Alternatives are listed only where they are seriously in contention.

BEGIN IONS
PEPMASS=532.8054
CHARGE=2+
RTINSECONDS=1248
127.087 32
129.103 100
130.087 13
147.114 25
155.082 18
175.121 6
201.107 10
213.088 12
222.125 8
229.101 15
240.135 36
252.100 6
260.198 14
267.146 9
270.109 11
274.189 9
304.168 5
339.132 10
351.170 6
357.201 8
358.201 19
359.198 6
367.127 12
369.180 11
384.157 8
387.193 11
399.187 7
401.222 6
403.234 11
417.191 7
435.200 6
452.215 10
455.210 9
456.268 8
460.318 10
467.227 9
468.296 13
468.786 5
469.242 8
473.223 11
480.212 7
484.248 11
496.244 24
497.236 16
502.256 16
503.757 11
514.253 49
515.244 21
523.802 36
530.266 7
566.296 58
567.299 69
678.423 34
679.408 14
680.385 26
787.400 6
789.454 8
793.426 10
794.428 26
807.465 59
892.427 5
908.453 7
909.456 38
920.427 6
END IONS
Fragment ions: 147.114 (y_1), 260.198 (y_2), 460.318 (y_4), 678.423 (y_6), 807.465 (y_7), 387.193 (b_3), 129.103 (y_1-H2O), 130.087 (y_1-NH3), 789.454 (y_7-H2O), 240.135 (b_2-H2O), 369.180 (b_3-H2O), 787.400 (b_7-H2O), 359.198 (a_3), 523.802 (precursor-H2O^2)
Assignment: EKEFASILK, almost certain, 98%
Modifications: none
Molecular formula: C49H81N11O15
Theoretical neutral mass: 1063.5914 Da
Mass error: +4.6 ppm
Bond coverage: 5 of 8
Neutral mass: 1063.596 Da
Order not fixed by the main ion series: E1-K2, F4-A5, S6-I7

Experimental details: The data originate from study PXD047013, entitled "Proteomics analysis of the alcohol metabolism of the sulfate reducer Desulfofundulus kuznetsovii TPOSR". Source organism: Desulfofundulus sp. TPOSR. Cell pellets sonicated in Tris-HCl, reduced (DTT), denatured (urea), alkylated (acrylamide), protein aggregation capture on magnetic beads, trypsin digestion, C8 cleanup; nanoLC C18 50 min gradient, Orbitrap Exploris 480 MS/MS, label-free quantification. Recorded for this sample: strain: TPOSR (DSM 110707); genome: GCF_011393055.1; material: cells; treatment: methanol (20 mM) as electron donor; time: mid-exponential phase. Protease for the digest: trypsin. Fragmentation was carried out by HCD, with Orbitrap Exploris 480 as the instrument.